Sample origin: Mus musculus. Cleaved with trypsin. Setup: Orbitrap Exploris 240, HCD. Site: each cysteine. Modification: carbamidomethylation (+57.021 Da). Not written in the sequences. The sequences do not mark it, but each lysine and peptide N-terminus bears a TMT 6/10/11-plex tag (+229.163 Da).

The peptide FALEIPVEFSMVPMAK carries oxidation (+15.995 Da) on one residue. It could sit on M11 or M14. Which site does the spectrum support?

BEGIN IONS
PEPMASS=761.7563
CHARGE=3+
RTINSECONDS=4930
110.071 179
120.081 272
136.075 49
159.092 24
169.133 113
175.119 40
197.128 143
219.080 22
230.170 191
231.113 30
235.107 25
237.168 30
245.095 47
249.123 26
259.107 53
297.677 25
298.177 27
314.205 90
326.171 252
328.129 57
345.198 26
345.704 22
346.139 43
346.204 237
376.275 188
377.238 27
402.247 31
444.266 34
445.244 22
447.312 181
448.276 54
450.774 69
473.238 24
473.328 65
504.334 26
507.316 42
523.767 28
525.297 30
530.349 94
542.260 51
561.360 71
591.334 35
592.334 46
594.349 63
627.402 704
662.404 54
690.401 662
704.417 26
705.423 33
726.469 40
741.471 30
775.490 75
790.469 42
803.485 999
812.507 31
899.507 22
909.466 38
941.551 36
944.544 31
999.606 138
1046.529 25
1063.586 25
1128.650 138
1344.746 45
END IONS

Judged by y4^2+ at 346.204, y3 at 594.349 and y5 at 790.469, the fit is to M14 and not to M11. So it is M14: FALEIPVEFSMVPM[Oxidation]AK.

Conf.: 99%
Fragment ions: 376.28 is y1, 447.31 is y2, 594.35 is y3, 297.68 is y3^2+, 346.20 is y4^2+, 790.47 is y5, 377.24 is b1, 448.28 is b2, 561.36 is b3, 690.40 is b4, 803.49 is b5, 999.61 is b7, 1128.65 is b8, 530.35 is y3-CH4SO, 627.40 is y4-CH4SO, 314.21 is y4-CH4SO^2+, 726.47 is y5-CH4SO, 944.54 is y7-CH4SO, 1344.75 is b10-H2O, 662.40 is a4, 775.49 is a5, 169.13 is internal PV-CO, 197.13 is internal PV, 219.08 is internal SM, 235.11 is internal FS, 245.10 is internal PM[Oxidation], 326.17 is internal PVE, 473.24 is internal PVEF, 120.08 is immonium F, 230.17 is tag ion